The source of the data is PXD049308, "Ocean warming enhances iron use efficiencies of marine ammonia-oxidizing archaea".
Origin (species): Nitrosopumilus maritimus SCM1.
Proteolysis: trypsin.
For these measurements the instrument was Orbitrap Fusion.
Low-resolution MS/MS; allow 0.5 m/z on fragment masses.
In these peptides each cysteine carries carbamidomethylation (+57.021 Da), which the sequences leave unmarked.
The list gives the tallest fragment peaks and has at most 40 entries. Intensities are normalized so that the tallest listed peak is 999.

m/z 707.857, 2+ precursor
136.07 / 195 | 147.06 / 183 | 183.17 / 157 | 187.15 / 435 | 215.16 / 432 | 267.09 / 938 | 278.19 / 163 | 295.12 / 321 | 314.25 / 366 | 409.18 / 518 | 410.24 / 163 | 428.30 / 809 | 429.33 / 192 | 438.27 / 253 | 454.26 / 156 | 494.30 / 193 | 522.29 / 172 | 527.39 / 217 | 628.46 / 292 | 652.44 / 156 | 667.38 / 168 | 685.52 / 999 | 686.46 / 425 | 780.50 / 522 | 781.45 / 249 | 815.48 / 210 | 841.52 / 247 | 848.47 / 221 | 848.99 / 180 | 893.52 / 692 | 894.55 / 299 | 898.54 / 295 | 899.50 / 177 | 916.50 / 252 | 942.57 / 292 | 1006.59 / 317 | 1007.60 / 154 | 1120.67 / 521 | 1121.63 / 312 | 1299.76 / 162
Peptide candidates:
1. MYNLINDLYQK (prob. 99%)
Mods: none
Monoisotopic mass: 1413.6962 Da
Explained intensity: 46%
Cleavages seen: 6 of 10
From protein: Protein containing aminopeptidase domain (Nmar_0137, A9A1R6)
Observed mass: 1413.699 Da
Residues whose order the peaks leave open: M1-Y2, N6-L8, Y9-Q10
Assigned peaks: 136.07 is imm Y | 147.06 is y1+ | 267.09 is a2+ | 295.12 is b2+ | 409.18 is b3+ | 410.24 is b3+ isotope | 438.27 is y3+ | 494.30 is a4+ | 522.29 is b4+ | 780.50 is y6+ | 781.45 is y6+ isotope | 893.52 is y7+ | 894.55 is y7+ isotope | 1006.59 is y8+ | 1007.60 is y8+ isotope | 1120.67 is y9+ | 1121.63 is y9+ isotope